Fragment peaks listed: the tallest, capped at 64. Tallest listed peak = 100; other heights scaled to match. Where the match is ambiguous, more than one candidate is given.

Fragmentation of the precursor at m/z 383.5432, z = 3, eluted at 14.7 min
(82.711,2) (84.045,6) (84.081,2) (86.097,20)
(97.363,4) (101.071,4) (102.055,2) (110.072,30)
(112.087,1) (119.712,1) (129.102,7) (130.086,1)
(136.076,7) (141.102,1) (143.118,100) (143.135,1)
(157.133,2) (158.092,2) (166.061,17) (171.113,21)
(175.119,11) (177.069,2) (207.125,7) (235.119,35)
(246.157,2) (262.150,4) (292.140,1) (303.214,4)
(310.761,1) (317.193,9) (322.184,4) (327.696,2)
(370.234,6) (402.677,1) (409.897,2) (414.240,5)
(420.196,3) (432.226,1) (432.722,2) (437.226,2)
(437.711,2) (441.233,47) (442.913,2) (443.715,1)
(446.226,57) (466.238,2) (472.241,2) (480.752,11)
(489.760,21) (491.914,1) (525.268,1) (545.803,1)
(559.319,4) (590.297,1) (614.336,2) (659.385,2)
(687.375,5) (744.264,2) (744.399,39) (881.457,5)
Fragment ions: {"y1+": 175.119, "y2+": 246.157, "y3+": 317.193, "y5+": 559.319, "y6+": 687.375, "y7+": 744.399, "y8+": 881.457, "y8++": 441.233, "y9++": 489.760, "b2+": 171.113, "y1-NH3+": 158.092, "y8-H2O++": 432.226, "y8-NH3++": 432.722, "y9-H2O++": 480.752, "a2+": 143.118, "int PH-CO": 207.125, "int PH": 235.119, "int PHG": 292.140, "int PHGQ": 420.196, "immonium E-H2O": 84.045, "immonium L/I": 86.097, "immonium Q": 101.071, "immonium E": 102.055, "immonium H": 110.072, "immonium R-NH3": 112.087}
Putative IDs:
- AVPHGQIEAAR 99%
Calculated mass: 1147.6098 Da | Error: -1.8 ppm | Share of listed intensity explained: 72% | Cleavages seen: 8 of 10 | Measured neutral mass: 1147.608 Da | Order not fixed by the main ion series: A1-V2, I7-E8

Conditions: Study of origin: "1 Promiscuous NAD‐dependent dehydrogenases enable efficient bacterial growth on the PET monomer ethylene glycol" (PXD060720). Sample source (organism): Paracoccus denitrificans SD1. Proteolysis was carried out with trypsin. Run on Orbitrap Exploris 480, fragmented with HCD.